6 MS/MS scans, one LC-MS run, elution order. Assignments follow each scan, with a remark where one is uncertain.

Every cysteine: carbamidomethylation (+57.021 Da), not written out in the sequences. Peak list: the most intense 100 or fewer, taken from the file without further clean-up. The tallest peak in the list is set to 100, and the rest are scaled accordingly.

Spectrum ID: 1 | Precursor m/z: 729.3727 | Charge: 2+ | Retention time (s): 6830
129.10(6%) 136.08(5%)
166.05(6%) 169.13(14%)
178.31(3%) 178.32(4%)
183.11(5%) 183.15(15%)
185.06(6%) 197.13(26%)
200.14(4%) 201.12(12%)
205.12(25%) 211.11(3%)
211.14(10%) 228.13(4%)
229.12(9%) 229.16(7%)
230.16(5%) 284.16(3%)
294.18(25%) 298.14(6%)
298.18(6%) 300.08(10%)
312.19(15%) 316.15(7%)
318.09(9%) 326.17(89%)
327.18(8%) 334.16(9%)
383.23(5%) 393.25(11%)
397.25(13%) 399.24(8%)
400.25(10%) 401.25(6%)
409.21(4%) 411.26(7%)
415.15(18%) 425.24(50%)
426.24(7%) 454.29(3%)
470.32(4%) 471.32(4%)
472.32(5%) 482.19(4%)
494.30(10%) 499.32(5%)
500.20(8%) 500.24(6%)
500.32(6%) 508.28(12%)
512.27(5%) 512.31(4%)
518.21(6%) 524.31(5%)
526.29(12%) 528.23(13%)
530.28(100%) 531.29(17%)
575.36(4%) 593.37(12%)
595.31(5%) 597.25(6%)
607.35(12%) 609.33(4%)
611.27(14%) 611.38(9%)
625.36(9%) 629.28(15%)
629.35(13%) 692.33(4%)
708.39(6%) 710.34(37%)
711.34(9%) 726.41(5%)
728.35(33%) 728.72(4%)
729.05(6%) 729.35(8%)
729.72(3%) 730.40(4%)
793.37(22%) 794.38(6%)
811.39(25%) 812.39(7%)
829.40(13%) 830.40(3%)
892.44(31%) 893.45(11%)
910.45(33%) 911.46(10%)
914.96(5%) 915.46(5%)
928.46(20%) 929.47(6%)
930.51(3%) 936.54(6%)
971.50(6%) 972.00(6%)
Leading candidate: DSDPITVTVPVEVS
Conf.: 0.99
PTMs: none; Calculated mass: 1456.7297 Da
Peaks accounted for: 185.06 is b2-H2O+ | 205.12 is y2+ | 294.18 is internal PIT-H2O | 298.18 is internal TVP | 300.08 is b3-H2O+ | 312.19 is internal PIT | 316.15 is y3-H2O+ | 318.09 is b3+ | 326.17 is internal DPI | 327.18 is internal DPI iso1 | 334.16 is y3+ | 397.25 is internal VTVP | 411.26 is internal PITV | 415.15 is b4+ | 425.24 is internal VPVE | 426.24 is internal VPVE iso1 | 500.24 is a5+ | 512.27 is y5-H2O+ | 512.31 is internal PITVT | 528.23 is b5+ | 530.28 is y5+ | 531.29 is y5+ iso1 | 611.27 is b6-H2O+ | 611.38 is internal PITVTV | 629.28 is b6+ | 629.35 is y6+ | 710.34 is b7-H2O+ | 711.34 is b7-H2O+ iso1 | 811.39 is b8-H2O+ | 812.39 is b8-H2O+ iso1 | 829.40 is b8+ | 830.40 is b8+ iso1 | 910.45 is b9-H2O+ | 911.46 is b9-H2O+ iso1 | 928.46 is b9+ | 929.47 is b9+ iso1

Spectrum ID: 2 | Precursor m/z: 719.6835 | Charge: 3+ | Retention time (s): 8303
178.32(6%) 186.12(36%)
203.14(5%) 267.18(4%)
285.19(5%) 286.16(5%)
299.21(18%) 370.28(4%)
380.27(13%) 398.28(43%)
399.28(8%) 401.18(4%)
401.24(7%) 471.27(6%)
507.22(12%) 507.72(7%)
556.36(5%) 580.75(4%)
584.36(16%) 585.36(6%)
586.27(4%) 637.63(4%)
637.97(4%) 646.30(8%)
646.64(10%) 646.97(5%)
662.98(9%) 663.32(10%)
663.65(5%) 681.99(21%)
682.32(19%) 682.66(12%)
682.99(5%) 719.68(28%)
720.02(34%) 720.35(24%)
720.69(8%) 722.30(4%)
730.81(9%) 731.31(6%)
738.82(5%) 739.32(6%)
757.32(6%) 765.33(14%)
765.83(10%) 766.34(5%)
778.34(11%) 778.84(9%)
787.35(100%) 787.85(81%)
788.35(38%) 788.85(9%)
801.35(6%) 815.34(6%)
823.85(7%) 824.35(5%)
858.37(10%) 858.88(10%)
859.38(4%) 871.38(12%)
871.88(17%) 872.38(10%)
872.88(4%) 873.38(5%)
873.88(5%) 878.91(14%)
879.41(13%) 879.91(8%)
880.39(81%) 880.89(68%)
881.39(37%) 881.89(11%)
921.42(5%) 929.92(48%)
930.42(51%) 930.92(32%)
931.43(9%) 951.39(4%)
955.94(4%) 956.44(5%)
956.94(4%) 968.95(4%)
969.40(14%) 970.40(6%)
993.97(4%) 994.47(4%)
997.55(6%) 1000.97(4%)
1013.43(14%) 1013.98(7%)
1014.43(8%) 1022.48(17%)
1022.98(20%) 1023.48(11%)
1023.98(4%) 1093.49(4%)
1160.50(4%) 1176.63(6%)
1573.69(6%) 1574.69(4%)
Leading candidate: IGKVWPGSTAFPDFTNPTAL, carrying a calcium ion in place of two protons (+37.947 Da) at an undetermined site
Conf.: 0.40
Peaks accounted for: 203.14 is y2+ | 285.19 is internal GKV | 299.21 is b3+ | 370.28 is a4+ | 380.27 is b4-H2O+ | 398.28 is b4+ | 399.28 is b4+ iso1 | 401.24 is y4+ | 471.27 is internal GKVW | 556.36 is a5+ | 584.36 is b5+ | 585.36 is b5+ iso1 | 662.98 is y18+++ | 663.32 is y18+++ iso1 | 663.65 is y18+++ iso2 | 681.99 is y19+++ | 682.32 is y19+++ iso1 | 682.66 is y19+++ iso2 | 682.99 is y19+++ iso3 | 719.68 is parent+++ | 720.02 is parent+++ iso1 | 720.35 is parent+++ iso2 | 720.69 is parent+++ iso3 | 878.91 is b16++ | 879.41 is b16++ iso1 | 879.91 is b16++ iso2 | 968.95 is b18-H2O++ | 993.97 is y18++ | 994.47 is y18++ iso1 | 997.55 is b10+ | 1013.43 is y9+ | 1013.98 is y19-NH3++ | 1014.43 is y9+ iso1 | 1022.48 is y19++ | 1022.98 is y19++ iso1 | 1023.48 is y19++ iso2 | 1023.98 is y19++ iso3 | 1160.50 is y10+ | 1573.69 is y15+ | 1574.69 is y15+ iso1

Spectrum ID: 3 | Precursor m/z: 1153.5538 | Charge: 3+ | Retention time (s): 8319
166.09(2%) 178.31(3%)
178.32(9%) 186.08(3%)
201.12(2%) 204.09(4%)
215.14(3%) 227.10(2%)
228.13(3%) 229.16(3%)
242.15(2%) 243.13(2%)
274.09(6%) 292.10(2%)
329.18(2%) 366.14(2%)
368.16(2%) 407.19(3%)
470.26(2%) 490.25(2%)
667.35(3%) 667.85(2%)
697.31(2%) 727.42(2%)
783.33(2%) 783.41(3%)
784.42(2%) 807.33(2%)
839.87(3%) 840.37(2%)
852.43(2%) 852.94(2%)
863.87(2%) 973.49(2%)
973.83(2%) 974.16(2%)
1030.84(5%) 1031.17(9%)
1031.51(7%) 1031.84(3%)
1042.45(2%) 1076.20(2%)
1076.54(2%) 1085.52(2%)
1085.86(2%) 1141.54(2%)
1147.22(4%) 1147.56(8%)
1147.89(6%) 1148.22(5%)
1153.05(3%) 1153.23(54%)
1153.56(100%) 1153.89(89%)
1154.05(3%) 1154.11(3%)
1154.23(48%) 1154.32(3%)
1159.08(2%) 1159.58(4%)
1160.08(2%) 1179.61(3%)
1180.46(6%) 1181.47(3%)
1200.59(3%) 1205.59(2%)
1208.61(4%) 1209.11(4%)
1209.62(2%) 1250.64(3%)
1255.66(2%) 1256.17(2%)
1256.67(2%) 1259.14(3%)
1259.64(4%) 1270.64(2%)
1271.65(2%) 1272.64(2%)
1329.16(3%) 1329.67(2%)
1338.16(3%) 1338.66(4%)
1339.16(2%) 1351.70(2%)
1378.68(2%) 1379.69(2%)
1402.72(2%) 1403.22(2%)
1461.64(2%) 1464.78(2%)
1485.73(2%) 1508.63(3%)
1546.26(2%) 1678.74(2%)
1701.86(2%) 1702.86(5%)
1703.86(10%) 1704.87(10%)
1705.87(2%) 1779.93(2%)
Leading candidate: VRDLQGNPIAN[Deamidated]ATISVEGIDHDVTSAKDGDYW picked at isotope +1
Conf.: 0.90
PTMs: deamidation on N11; Calculated mass: 3456.6434 Da
Peaks accounted for: 368.16 is y2+ | 667.35 is b13-H2O++ | 667.85 is b13-H2O++ iso1 | 697.31 is y12++ | 783.33 is y6+ | 783.41 is b7+ | 784.42 is b7+ iso1 | 839.87 is y15++ | 840.37 is y15++ iso1 | 1042.45 is y9+ | 1147.22 is parent-H2O+++ | 1147.56 is parent-H2O+++ iso1 | 1147.89 is parent-H2O+++ iso2 | 1148.22 is parent-H2O+++ iso3 | 1153.23 is parent+++ | 1153.56 is parent+++ iso1 | 1153.89 is parent+++ iso2 | 1154.23 is parent+++ iso3 | 1159.08 is b22++ | 1159.58 is b22++ iso1 | 1160.08 is b22++ iso2 | 1179.61 is b11+ | 1208.61 is b23++ | 1209.11 is b23++ iso1 | 1209.62 is b23++ iso2 | 1250.64 is b12+ | 1259.14 is b24++ | 1259.64 is b24++ iso1 | 1329.16 is b26-H2O++ | 1329.67 is b26-H2O++ iso1 | 1338.16 is b26++ | 1338.66 is b26++ iso1 | 1339.16 is b26++ iso2 | 1351.70 is b13+ | 1464.78 is b14+ | 1508.63 is y13+ | 1678.74 is y15+ | 1779.93 is b17+

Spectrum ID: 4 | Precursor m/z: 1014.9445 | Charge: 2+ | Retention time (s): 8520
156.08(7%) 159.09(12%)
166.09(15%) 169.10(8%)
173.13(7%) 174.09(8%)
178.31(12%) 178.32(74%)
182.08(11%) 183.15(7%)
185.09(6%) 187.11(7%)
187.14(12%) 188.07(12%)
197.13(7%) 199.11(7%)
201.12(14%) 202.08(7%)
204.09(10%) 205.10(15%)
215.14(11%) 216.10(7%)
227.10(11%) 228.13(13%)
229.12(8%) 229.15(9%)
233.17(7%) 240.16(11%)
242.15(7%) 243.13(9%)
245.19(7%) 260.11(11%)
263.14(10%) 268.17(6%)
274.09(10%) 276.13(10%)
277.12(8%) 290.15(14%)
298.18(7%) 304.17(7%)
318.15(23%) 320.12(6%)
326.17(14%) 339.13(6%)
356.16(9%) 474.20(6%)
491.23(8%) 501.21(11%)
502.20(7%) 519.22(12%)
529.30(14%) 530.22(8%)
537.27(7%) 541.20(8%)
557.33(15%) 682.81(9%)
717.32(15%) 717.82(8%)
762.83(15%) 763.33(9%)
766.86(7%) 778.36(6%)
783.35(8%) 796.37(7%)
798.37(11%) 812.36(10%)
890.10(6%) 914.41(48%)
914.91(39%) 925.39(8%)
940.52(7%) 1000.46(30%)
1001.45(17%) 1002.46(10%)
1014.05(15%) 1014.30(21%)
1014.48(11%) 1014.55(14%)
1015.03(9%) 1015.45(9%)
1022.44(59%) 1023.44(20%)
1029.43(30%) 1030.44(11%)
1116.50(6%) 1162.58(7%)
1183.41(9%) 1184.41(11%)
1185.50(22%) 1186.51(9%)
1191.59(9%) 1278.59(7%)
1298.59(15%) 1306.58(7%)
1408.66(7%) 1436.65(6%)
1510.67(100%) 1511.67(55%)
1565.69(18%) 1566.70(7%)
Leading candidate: unidentified

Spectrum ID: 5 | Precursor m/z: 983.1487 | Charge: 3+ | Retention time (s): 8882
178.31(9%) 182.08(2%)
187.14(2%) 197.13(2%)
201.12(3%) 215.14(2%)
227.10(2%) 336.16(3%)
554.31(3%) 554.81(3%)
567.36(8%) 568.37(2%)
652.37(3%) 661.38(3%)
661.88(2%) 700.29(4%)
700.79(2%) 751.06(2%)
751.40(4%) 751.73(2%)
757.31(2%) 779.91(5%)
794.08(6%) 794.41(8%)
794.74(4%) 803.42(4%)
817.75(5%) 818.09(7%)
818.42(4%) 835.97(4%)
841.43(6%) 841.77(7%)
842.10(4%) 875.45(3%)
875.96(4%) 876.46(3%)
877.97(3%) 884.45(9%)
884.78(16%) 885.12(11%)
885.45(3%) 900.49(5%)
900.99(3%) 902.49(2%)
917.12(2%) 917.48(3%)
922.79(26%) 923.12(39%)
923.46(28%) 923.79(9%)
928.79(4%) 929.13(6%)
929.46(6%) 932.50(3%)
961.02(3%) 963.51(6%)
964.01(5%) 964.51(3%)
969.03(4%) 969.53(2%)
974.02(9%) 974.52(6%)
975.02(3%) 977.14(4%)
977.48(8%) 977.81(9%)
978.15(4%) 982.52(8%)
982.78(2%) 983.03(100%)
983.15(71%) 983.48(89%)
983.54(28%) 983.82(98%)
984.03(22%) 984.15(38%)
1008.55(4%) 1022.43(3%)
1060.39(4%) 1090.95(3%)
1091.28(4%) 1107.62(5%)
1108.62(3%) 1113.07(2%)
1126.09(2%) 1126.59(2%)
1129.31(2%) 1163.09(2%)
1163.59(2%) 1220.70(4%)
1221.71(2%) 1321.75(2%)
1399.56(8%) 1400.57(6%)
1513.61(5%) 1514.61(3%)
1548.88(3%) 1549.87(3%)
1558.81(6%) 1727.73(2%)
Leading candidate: SRLPIPESQVITINPELPVEEAAEDY with a calcium ion in place of two protons (+37.947 Da); the site is not settled
Conf.: 0.90
Peaks accounted for: 182.08 is y1+ | 554.31 is b10++ | 554.81 is b10++ iso1 | 567.36 is b5+ | 568.37 is b5+ iso1 | 652.37 is b12-H2O++ | 661.38 is b12++ | 661.88 is b12++ iso1 | 963.51 is b17++ | 964.01 is b17++ iso1 | 964.51 is b17++ iso2 | 977.14 is parent-H2O+++ | 977.48 is parent-H2O+++ iso1 | 977.81 is parent-H2O+++ iso2 | 978.15 is parent-H2O+++ iso3 | 983.15 is parent+++ | 983.48 is parent+++ iso1 | 983.82 is parent+++ iso2 | 984.15 is parent+++ iso3 | 1008.55 is b9+ | 1022.43 is y9+ | 1107.62 is b10+ | 1108.62 is b10+ iso1 | 1126.09 is b20++ | 1126.59 is b20++ iso1 | 1220.70 is b11+ | 1221.71 is b11+ iso1 | 1321.75 is b12+ | 1399.56 is y12+ | 1400.57 is y12+ iso1 | 1513.61 is y13+ | 1514.61 is y13+ iso1 | 1548.88 is b14+ | 1549.87 is b14+ iso1 | 1727.73 is y15+

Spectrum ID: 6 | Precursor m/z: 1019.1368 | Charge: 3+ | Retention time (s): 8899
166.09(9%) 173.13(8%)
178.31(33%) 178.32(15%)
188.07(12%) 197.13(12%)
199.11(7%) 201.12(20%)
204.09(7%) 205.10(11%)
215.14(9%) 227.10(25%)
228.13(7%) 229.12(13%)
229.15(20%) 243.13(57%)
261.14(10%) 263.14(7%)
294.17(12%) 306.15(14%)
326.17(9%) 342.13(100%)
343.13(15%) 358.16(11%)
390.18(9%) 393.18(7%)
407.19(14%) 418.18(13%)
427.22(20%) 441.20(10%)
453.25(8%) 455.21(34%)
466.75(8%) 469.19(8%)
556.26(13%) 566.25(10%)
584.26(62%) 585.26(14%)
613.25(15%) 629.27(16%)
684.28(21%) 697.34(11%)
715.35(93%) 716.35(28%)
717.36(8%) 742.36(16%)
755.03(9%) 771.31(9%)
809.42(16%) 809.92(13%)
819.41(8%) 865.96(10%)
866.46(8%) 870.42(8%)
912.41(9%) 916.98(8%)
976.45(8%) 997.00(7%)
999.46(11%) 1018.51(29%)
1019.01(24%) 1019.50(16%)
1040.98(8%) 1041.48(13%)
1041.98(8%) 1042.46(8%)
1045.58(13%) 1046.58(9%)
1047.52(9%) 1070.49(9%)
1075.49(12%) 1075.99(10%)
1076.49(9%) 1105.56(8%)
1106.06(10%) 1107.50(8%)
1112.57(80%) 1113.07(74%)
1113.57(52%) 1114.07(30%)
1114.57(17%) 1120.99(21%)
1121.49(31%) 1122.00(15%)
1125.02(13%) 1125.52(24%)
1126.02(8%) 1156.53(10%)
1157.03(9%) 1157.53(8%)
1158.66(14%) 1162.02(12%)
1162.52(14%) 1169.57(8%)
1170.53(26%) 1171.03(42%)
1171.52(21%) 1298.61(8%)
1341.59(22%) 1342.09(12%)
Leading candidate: ISGCPNIQEAVEGAM[Oxidation]HIQECVPEDLEL picked at isotope +1
Conf.: 0.95
PTMs: oxidation on M15; Calculated mass: 3053.3780 Da
Peaks accounted for: 173.13 is a2+ | 201.12 is b2+ | 243.13 is y2-H2O+ | 261.14 is y2+ | 326.17 is internal VPE | 342.13 is internal PED | 343.13 is internal PED iso1 | 358.16 is internal EDL | 390.18 is a4+ | 418.18 is b4+ | 441.20 is internal VPED | 453.25 is internal PNIQ | 455.21 is internal PEDL | 584.26 is internal PEDLE | 585.26 is internal PEDLE iso1 | 629.27 is b6+ | 697.34 is y6-H2O+ | 715.35 is y6+ | 716.35 is y6+ iso1 | 717.36 is y6+ iso2 | 742.36 is b7+ | 870.42 is b8+ | 976.45 is b18++ | 999.46 is b9+ | 1040.98 is b19++ | 1041.48 is b19++ iso1 | 1041.98 is b19++ iso2 | 1070.49 is b10+ | 1120.99 is b20++ | 1121.49 is b20++ iso1 | 1122.00 is b20++ iso2 | 1162.02 is b21-NH3++ | 1162.52 is b21-NH3++ iso1 | 1169.57 is b11+ | 1170.53 is b21++ | 1171.03 is b21++ iso1 | 1171.52 is b21++ iso2 | 1298.61 is b12+

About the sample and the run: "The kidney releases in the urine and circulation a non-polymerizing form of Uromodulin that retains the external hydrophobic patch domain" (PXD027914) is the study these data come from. The sample comes from Homo sapiens. Sample conditions: method: Orbitrap Fusion Lumos, chymotrypsin digest, EThcD. The proteins underwent chymotrypsin digestion. Acquired with HCD fragmentation.